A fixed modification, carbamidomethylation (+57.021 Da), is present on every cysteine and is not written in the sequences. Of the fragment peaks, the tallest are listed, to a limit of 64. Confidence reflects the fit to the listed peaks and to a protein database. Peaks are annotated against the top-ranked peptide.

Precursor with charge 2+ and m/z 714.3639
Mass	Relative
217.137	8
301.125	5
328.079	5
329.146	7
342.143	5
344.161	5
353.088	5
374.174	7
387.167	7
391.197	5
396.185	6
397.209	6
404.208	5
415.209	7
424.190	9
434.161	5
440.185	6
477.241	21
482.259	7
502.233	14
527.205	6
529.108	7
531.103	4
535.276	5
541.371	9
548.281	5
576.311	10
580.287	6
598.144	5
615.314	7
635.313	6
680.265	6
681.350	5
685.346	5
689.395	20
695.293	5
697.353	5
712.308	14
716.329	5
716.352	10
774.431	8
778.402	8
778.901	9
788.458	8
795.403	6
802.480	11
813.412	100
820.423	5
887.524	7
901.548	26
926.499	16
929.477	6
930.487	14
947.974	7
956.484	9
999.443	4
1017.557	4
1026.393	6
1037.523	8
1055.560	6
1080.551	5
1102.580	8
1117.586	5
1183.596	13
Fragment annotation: a2 (217.137); b3 (374.174); y4 (482.259); b4 (502.233); b5 (615.314); y6 (716.352); y7-H2O (795.403); y7 (813.412); y8 (926.499); y9-NH3 (1037.523); y10 (1183.596)
Proposed peptide: MLEQIPFSTFSK (99%)
Modifications: none; Chemical formula: C66H102N14O19S; Monoisotopic mass: 1426.7166 Da; Cleavages seen: 6 of 11; Order taken from the database: M1-L2, F7-S8, T9-K12

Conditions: Derived from Arabidopsis thaliana. Conditions of this sample: extract: IgG bead affinity purification, in-gel tryptic digest. Digest: trypsin. Acquisition instrument: maXis.